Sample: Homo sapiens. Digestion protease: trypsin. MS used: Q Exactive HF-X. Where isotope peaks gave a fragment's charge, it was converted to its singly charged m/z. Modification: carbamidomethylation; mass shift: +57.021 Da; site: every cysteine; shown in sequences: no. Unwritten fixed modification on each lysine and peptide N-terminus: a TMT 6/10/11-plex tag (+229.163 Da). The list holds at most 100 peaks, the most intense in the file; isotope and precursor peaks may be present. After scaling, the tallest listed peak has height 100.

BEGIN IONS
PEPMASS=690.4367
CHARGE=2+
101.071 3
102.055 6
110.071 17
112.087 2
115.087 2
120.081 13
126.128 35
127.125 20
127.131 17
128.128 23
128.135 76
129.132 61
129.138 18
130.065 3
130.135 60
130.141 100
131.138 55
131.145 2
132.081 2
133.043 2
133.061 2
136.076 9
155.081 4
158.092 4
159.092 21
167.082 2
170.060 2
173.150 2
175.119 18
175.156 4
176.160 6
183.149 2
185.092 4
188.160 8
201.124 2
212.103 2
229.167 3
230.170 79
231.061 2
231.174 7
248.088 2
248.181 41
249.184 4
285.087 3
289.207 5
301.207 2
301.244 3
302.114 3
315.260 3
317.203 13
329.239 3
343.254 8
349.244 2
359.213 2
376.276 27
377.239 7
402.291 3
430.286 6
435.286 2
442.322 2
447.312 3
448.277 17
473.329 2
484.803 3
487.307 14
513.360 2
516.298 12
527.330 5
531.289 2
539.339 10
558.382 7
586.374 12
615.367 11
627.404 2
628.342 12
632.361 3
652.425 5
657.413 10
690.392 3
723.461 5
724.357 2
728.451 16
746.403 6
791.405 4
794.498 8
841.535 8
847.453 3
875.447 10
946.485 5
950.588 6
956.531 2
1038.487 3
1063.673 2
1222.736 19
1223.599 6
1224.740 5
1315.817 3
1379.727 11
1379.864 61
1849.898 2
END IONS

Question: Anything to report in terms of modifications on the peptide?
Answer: None to report.

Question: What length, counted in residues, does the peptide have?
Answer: It contains 9 residues.

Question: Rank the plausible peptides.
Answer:
- SLGVAALYK 99%

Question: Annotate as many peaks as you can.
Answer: 126.128 (reporter ion), 127.125 (reporter ion), 127.131 (reporter ion), 128.128 (reporter ion), 128.135 (reporter ion), 129.132 (reporter ion), 129.138 (reporter ion), 130.135 (reporter ion), 130.141 (reporter ion), 131.138 (reporter ion), 131.145 (reporter ion), 136.076 (Imm-Y), 230.170 (cleaved tag), 231.174 (cleaved tag 13C), 289.207 (a1), 317.203 (b1), 376.276 (y1), 402.291 (a2), 430.286 (b2), 487.307 (b3), 539.339 (y2), 558.382 (a4), 586.374 (b4), 652.425 (y3), 657.413 (b5), 723.461 (y4), 728.451 (b6), 794.498 (y5), 841.535 (b7), 950.588 (y7), 1063.673 (y8), 1379.864 (precursor)

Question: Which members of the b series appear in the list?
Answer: b1, b2, b3, b4, b5, b6 and b7.

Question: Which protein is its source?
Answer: Cytochrome c oxidase subunit 6C (COX6C, P09669), residues 30 to 38.

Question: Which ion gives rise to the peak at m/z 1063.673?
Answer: m/z 1063.673 is y8: the last 8 residues (LGVAALYK), charge 1+.